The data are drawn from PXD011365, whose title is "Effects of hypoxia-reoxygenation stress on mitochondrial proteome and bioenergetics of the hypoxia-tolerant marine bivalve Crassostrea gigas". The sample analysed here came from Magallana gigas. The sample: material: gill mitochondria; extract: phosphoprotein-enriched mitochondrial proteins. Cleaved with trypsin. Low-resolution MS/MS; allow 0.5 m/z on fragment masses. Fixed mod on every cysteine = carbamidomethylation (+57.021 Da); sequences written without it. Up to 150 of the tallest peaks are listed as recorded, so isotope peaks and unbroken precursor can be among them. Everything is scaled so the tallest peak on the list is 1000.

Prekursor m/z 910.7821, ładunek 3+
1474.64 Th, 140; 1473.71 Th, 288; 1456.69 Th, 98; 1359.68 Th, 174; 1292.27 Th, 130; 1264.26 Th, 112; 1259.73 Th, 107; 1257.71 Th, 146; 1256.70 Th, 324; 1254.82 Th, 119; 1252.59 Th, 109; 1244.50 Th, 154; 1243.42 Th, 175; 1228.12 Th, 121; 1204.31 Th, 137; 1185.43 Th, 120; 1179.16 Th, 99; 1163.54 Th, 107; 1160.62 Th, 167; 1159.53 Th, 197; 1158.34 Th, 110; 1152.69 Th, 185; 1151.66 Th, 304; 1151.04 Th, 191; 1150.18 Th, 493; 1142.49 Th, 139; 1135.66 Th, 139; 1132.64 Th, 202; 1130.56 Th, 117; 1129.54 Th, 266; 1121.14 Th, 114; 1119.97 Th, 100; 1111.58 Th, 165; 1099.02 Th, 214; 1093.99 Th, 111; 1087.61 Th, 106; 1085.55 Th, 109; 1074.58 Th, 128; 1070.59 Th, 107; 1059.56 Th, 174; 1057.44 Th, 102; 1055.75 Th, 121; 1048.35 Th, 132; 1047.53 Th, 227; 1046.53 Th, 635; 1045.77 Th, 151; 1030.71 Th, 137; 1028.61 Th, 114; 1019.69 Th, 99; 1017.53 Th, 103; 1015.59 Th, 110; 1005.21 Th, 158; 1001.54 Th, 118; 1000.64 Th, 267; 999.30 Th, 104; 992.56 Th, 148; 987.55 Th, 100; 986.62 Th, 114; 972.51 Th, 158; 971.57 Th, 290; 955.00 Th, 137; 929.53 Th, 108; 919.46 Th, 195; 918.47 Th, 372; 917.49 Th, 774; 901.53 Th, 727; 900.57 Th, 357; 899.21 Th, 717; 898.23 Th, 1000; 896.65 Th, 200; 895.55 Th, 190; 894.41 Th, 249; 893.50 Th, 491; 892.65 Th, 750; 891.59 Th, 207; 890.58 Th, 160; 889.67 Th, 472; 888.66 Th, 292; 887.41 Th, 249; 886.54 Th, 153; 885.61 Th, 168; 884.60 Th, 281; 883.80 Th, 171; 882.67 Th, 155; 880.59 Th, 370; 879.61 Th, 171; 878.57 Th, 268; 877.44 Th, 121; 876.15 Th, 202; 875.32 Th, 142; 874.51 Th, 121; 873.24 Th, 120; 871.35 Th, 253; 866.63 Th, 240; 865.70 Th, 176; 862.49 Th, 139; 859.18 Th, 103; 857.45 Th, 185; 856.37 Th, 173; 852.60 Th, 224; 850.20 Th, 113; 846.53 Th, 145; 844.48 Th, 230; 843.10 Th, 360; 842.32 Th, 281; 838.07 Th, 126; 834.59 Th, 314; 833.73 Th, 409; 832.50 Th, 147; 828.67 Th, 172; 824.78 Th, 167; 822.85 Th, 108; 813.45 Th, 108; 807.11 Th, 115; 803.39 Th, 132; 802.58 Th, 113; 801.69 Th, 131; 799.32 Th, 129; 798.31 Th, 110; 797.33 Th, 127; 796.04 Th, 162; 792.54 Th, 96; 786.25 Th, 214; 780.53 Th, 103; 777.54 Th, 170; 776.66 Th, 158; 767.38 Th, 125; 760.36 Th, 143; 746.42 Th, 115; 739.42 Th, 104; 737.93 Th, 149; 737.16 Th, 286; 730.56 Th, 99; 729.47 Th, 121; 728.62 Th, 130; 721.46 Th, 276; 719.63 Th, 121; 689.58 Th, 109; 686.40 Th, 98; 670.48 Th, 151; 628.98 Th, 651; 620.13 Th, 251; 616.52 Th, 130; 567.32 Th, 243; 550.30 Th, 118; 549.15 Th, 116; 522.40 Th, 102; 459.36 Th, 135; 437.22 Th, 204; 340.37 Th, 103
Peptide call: SILQTKDTLEDDNPLEPVTEESAGK isolated at M+1, probability 0.80 / SILQTKDTLEDDN(+0.98)PLEPVTEESAGK, probability 0.10
Either deamidation, or the instrument picked a heavier isotope.
Peaks accounted for (best match):
  917.49 y9
  628.98 y12++
  1046.53 y10
  918.47 y9 isotope
  1256.70 y12
  1473.71 b13
  721.46 y7
  1000.64 b9
  1047.53 y10 isotope
  1159.53 y11
  1359.68 b12
  1160.62 y11 isotope
  1005.21 b18++
  1257.71 y12 isotope
  1474.64 b13 isotope
  803.39 y8-NH3
  1292.27 b24++
  1055.75 b19++
  1228.12 b22++
  1001.54 b9 isotope